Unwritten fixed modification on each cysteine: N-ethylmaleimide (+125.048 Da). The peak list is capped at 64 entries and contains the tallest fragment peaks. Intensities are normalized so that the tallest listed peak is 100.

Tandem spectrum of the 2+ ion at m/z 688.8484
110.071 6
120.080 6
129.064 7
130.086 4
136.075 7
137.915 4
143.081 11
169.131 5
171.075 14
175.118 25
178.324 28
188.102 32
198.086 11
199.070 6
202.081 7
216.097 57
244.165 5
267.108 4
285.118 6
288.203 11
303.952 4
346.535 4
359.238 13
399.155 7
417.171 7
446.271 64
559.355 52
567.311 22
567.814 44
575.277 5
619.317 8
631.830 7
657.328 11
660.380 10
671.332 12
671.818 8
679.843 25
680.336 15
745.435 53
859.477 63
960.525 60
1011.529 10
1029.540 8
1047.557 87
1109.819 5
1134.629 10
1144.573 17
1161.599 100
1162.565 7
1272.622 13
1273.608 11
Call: NTNSTNWLSALR
Assignment confidence: very strong, 99%
Alternative assignments: none
Mods: none; Formula: C58H93N19O20; Calculated monoisotopic mass: 1375.6844 Da; Error: -1.6 ppm; Explained intensity: 71%; Backbone bonds with an ion: 11 of 11; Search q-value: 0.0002; Precursor neutral mass: 1375.682 Da
Annotated peaks: y10 at 1161.599, y9 at 1047.557, y4 at 446.271, y7 at 859.477, y8 at 960.525, b2 at 216.097, y6 at 745.435, y5 at 559.355, a2 at 188.102, y1 at 175.118, parent-H2O 2+ at 679.843, y10-NH3 at 1144.573, parent-NH3 2+ at 680.336, y3 at 359.238, y2 at 288.203, b2-H2O at 198.086, y9-H2O at 1029.540, b4 at 417.171, internal NS at 202.081, y11 2+ at 631.830, b2-NH3 at 199.070

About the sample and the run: The study's record names Yarrowia lipolytica and Rhodotorula toruloides. The study tests whether lipid accumulation in nitrogen- or phosphorus-limited oleaginous yeasts comes from higher lipid biosynthetic flux or from less dilution by growth, using 13C-glucose tracing and quantitative proteomics in Rhodotorula toruloides and Yarrowia lipolytica. These runs are label-free, absolute-quantification proteomics of R. toruloides lysate spiked with the UPS2 standard and fractionated by reverse-phase HPLC. Conditions of this sample: strain: IFO0880; material: cells; method: label-free data-dependent acquisition, Orbitrap Fusion Lumos. The digestion used trypsin. MS2 fragmentation method: HCD.